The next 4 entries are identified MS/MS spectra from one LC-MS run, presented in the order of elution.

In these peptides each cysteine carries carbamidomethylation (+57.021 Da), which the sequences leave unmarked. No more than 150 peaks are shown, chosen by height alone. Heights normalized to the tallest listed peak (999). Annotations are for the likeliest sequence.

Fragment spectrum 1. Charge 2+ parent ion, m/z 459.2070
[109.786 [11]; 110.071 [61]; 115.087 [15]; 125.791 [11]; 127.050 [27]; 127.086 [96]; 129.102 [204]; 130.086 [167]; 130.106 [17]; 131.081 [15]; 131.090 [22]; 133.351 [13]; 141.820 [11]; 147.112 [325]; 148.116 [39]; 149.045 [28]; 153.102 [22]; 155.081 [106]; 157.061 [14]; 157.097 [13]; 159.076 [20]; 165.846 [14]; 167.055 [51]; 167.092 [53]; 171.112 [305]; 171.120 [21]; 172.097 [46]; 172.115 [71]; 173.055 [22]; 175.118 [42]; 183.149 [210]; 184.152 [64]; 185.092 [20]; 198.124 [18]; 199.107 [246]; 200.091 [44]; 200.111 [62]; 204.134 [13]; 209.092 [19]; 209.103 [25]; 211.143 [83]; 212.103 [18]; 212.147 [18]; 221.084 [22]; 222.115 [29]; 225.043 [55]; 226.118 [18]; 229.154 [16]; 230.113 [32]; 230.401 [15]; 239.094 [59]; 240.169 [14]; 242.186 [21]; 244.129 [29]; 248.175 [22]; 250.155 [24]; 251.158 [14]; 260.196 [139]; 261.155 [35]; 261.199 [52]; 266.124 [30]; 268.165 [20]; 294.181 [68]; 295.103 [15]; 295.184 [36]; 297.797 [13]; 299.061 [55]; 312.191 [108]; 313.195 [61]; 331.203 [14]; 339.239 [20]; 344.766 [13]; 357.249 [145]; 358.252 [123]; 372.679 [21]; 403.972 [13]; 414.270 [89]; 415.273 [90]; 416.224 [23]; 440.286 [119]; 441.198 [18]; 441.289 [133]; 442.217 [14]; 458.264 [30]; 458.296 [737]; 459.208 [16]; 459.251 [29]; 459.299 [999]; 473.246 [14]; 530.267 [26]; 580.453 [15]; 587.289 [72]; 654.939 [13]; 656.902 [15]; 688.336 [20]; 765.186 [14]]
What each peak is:
- y1, 175.118
- y4, 416.224
- y5, 473.246
- y6, 530.267
- y7, 587.289
- y8, 688.336
- b2, 173.055
- prec^2, 459.208
Proposed peptide: GDGTGGGPSGR
Confidence in the match: highly likely
Could also be: none
Error: -0.5 ppm

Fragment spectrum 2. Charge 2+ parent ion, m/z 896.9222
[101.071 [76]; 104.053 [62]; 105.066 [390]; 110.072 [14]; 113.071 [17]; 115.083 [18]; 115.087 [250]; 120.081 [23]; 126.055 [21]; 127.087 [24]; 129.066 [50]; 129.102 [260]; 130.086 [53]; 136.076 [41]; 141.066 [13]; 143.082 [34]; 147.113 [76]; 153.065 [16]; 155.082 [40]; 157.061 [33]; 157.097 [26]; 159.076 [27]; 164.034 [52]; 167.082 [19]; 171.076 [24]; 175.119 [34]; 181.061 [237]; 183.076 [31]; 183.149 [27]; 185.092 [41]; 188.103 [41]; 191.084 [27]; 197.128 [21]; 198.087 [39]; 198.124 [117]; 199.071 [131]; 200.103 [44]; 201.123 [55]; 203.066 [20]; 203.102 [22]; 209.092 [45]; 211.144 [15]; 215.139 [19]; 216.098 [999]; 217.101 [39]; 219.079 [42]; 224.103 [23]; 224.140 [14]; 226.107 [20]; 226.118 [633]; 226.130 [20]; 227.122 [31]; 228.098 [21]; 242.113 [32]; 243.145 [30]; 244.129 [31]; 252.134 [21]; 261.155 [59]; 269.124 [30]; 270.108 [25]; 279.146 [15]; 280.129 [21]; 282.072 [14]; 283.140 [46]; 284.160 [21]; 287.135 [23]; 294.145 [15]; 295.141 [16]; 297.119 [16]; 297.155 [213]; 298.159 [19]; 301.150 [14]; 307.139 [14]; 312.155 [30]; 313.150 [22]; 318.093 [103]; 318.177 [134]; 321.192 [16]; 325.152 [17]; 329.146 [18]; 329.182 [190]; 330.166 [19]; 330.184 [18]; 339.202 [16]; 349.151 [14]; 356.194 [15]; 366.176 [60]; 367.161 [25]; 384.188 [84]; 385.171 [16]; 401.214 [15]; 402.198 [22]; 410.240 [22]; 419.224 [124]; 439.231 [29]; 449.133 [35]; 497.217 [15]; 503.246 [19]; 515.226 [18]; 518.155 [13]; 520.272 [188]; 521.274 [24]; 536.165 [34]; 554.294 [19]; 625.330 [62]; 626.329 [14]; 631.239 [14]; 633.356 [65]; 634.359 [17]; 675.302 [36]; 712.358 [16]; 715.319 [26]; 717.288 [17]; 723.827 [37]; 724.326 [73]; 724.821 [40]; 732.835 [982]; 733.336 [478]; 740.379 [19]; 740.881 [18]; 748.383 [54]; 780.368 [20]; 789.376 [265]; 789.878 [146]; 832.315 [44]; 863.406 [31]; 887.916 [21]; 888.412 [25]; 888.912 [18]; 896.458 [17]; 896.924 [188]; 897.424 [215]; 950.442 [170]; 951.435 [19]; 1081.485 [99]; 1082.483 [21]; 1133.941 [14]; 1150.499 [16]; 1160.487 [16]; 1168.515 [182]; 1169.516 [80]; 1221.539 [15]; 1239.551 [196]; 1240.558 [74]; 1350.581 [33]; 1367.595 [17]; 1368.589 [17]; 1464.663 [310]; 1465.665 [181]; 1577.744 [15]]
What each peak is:
- y1, 147.113
- y2, 261.155
- y3, 318.177
- y4, 419.224
- y5, 520.272
- y6, 633.356
- y7, 748.383
- y8, 863.406
- y9, 950.442
- y10, 1081.485
- y11, 1168.515
- y12, 1239.551
- y14, 1464.663
- y14^2, 732.835
- y15, 1577.744
- y15^2, 789.376
- b2, 216.098
- b3, 329.182
- b5, 554.294
- b6, 625.330
- b7, 712.358
- b11, 1160.487
- y1-H2O, 129.102
- y1-NH3, 130.086
- y2-H2O, 243.145
- y2-NH3, 244.129
- y3-NH3, 301.150
- y4-H2O, 401.214
- y4-NH3, 402.198
- y5-NH3, 503.246
- y11-H2O, 1150.499
- y12-H2O, 1221.539
- y13-NH3, 1350.581
- y13-H2O^2, 675.302
- y14-H2O^2, 723.827
- y14-NH3^2, 724.326
- y15-H2O^2, 780.368
- b2-H2O, 198.087
- b2-NH3, 199.071
- b3-NH3, 312.155
- a2, 188.103
- prec-H2O^2, 887.916
- prec^2, 896.924
- internal-AS-H2O, 141.066
- internal-AS, 159.076
- internal-LP-CO, 183.149
- internal-TT-H2O, 185.092
- internal-SM-CO, 191.084
- internal-IT-H2O, 197.128
- internal-PQ-CO, 198.124
- internal-QA, 200.103
- internal-SD, 203.066
- internal-TT, 203.102
- internal-LP, 211.144
- internal-IT, 215.139
- internal-SM, 219.079
- internal-PQ, 226.118
- internal-QAS-H2O, 269.124
- internal-QAS, 287.135
- internal-PQA, 297.155
- internal-SDD, 318.093
- internal-DIT, 330.166
- internal-QLP, 339.202
- internal-PQAS, 384.188
- internal-LPQA, 410.240
- internal-MSDD, 449.133
- internal-PQASM, 515.226
- Imm-Q, 101.071
- Imm-M, 104.053
- b2 M+1, 217.101
- internal-PQ M+1, 227.122
- internal-PQA M+1, 298.159
- b3 M+1, 330.184
- y5 M+1, 521.274
- b6 M+1, 626.329
- y6 M+1, 634.359
- y14^2 M+1, 733.336
- y15^2 M+1, 789.878
- prec-H2O^2 M+1, 888.412
- prec-H2O^2 M+2, 888.912
- prec^2 M+1, 897.424
- y10 M+1, 1082.483
- y11 M+1, 1169.516
- y12 M+1, 1240.558
- y14 M+1, 1465.665
Proposed peptide: SQLPQASMSDDITTGNK
Confidence in the match: almost certain
Could also be: none
Error: -0.6 ppm | Species: Brugia malayi

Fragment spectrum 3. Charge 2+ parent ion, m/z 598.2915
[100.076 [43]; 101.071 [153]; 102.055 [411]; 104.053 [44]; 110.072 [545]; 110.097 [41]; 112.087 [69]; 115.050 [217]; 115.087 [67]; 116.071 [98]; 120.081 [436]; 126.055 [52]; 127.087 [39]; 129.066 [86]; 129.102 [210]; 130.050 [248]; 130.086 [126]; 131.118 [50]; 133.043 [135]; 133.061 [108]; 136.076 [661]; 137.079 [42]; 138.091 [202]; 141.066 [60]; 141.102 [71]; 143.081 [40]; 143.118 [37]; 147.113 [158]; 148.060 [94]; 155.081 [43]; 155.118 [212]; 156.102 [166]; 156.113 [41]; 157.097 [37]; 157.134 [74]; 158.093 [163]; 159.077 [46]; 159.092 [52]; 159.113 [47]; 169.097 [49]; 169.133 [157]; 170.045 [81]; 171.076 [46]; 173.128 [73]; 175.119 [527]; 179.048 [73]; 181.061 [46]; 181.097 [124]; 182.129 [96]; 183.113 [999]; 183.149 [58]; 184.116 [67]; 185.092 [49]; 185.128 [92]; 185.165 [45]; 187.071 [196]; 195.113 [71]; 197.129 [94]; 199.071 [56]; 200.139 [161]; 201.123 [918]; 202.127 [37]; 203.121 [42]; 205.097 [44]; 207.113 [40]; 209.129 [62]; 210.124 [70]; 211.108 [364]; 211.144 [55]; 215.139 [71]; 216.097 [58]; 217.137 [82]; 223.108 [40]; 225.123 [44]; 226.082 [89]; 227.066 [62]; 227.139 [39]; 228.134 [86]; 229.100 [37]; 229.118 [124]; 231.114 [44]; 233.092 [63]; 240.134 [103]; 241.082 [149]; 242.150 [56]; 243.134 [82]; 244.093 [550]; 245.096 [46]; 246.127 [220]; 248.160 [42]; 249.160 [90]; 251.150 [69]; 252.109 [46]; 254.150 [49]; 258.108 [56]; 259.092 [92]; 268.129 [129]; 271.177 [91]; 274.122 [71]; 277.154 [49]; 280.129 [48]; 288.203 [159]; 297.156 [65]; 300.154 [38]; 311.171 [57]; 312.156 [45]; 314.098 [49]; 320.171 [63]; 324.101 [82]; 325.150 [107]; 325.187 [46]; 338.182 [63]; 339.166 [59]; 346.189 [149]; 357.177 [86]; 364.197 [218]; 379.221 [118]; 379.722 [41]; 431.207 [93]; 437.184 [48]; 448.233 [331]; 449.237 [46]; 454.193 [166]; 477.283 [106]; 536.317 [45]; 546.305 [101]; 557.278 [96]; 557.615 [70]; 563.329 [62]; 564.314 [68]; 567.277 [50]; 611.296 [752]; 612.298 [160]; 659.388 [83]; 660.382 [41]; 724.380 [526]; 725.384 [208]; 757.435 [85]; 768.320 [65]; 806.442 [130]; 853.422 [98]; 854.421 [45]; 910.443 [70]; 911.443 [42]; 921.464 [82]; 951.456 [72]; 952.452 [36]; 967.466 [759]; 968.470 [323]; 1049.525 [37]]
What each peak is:
- y1, 175.119
- y2, 288.203
- y3, 448.233
- y4, 611.296
- y5, 724.380
- y6, 853.422
- y7, 910.443
- y8, 967.466
- b2, 229.118
- y1-NH3, 158.093
- y2-NH3, 271.177
- y3-NH3, 431.207
- b2-H2O, 211.108
- b3-H2O, 268.129
- b4-H2O, 325.150
- b5-H2O, 454.193
- b6-H2O, 567.277
- a1, 102.055
- a2, 201.123
- internal-GGE-H2O, 226.082
- internal-GGE, 244.093
- internal-GEL, 300.154
- internal-GGEL, 357.177
- internal-LYC, 437.184
- Imm-R-NH3, 112.087
- Imm-C(cam), 133.043
- Imm-Y, 136.076
- Imm-Y M+1, 137.079
- a2 M+1, 202.127
- internal-GGE M+1, 245.096
- y3 M+1, 449.237
- y4 M+1, 612.298
- y5 M+1, 725.384
- y6 M+1, 854.421
- y7 M+1, 911.443
- y8 M+1, 968.470
Proposed peptide: EVGGELYCLR
Confidence in the match: almost certain
Could also be: none
Error: -1.6 ppm | Species: Brugia malayi

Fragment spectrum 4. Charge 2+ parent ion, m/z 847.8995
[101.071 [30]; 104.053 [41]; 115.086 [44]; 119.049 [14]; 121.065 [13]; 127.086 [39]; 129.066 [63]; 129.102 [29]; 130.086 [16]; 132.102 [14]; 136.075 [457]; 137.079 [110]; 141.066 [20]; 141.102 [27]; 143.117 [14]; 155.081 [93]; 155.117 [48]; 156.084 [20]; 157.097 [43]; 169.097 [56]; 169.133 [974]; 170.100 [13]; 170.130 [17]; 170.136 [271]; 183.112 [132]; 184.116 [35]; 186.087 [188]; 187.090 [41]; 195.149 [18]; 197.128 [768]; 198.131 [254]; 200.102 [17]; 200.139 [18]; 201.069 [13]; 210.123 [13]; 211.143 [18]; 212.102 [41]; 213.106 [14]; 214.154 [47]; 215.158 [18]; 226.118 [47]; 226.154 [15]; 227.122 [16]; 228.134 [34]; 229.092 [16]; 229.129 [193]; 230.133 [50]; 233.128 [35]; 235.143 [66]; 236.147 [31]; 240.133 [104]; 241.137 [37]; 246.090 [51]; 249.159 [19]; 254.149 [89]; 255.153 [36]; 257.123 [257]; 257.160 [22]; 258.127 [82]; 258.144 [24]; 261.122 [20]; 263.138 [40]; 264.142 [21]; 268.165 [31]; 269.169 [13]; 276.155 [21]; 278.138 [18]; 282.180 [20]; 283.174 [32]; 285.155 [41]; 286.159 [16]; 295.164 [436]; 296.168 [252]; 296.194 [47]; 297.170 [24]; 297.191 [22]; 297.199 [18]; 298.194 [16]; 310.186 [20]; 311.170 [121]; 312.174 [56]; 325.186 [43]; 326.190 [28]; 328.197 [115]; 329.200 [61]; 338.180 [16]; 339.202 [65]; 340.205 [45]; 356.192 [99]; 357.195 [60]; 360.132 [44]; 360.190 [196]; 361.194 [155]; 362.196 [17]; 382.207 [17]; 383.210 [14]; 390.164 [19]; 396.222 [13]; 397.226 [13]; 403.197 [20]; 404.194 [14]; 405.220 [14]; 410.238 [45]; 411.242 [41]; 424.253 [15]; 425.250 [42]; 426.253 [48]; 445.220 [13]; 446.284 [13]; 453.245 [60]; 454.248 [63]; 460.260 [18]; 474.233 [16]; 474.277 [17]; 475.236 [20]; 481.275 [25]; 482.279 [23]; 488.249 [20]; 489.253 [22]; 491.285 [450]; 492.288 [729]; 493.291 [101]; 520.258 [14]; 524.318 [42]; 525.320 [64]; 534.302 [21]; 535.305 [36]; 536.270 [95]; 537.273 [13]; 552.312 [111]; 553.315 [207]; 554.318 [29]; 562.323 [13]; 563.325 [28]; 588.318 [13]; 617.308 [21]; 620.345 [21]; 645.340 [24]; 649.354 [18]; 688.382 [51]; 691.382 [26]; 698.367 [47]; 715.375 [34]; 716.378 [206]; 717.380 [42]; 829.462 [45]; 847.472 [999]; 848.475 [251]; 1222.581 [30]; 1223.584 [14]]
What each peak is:
- y2, 276.155
- y4, 536.270
- y5, 649.354
- y10, 1222.581
- b2, 246.090
- b3, 360.132
- y1-H2O, 129.102
- y1-NH3, 130.086
- y2-H2O, 258.144
- y8-NH3^2, 474.233
- Imm-M, 104.053
- Imm-Y, 136.075
- Imm-Y M+1, 137.079
- y4 M+1, 537.273
- y10 M+1, 1223.584
Proposed peptide: MNNIEEESVLPYEK
Confidence in the match: highly likely
Could also be: none
Error: -1.4 ppm | Species: Brugia malayi

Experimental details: Sample organism: Brugia malayi. Recorded for this sample: material: microfilariae; time: microfilariae; treatment: PNGase F deglycosylation in 18O water; extract: total tryptic peptides (no enrichment). Peptides were generated by digestion with trypsin. Fragmentation by HCD; spectra measured on Q Exactive.